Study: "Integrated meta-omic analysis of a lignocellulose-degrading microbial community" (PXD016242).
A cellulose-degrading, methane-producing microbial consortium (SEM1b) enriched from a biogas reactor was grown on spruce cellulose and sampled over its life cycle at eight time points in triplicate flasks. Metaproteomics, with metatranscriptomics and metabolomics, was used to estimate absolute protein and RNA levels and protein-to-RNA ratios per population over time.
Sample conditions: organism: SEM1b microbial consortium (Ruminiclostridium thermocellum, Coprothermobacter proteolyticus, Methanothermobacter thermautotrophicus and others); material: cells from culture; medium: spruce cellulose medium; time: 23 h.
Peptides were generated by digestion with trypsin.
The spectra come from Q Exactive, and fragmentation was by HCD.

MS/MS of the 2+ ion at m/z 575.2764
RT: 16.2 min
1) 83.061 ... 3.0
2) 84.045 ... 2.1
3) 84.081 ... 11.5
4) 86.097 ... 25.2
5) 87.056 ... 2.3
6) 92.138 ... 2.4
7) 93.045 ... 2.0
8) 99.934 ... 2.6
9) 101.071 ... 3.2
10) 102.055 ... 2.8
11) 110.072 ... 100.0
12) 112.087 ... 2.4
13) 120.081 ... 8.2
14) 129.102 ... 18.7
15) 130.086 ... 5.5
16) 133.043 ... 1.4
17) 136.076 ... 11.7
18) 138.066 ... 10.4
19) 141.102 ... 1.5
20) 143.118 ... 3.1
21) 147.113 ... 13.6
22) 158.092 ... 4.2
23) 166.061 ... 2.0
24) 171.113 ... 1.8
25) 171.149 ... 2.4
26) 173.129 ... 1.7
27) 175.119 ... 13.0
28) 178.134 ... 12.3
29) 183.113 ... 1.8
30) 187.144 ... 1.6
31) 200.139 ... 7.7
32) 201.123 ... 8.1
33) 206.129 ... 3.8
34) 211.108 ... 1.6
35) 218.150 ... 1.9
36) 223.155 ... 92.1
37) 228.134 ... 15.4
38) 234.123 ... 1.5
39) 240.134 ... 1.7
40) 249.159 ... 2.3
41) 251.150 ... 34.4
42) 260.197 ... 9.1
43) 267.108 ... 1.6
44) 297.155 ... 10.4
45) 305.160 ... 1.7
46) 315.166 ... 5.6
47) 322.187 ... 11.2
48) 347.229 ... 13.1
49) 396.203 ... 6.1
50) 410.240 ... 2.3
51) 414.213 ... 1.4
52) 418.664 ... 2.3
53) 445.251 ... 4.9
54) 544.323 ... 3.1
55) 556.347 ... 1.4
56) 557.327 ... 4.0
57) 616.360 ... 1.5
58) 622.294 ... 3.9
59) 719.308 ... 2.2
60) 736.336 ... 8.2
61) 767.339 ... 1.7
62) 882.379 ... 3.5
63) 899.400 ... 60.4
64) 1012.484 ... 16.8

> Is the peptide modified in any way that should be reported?
Negative.

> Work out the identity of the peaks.
immonium E-H2O = 84.045, immonium L/I = 86.097, immonium N = 87.056, immonium E = 102.055, immonium H = 110.072, immonium R-NH3 = 112.087, immonium F = 120.081, immonium Y = 136.076, y1-NH3 = 158.092, y1 = 175.119, a2 = 223.155, b2 = 251.150, y2-NH3 = 305.160, y2 = 322.187, b3-H2O = 396.203, b3 = 414.213, y5 = 622.294, y6-NH3 = 719.308, y6 = 736.336, y7-NH3 = 882.379, y7 = 899.400, y8 = 1012.484

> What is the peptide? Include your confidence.
HIYNGNEFR (confident)

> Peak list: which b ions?
b2 and b3.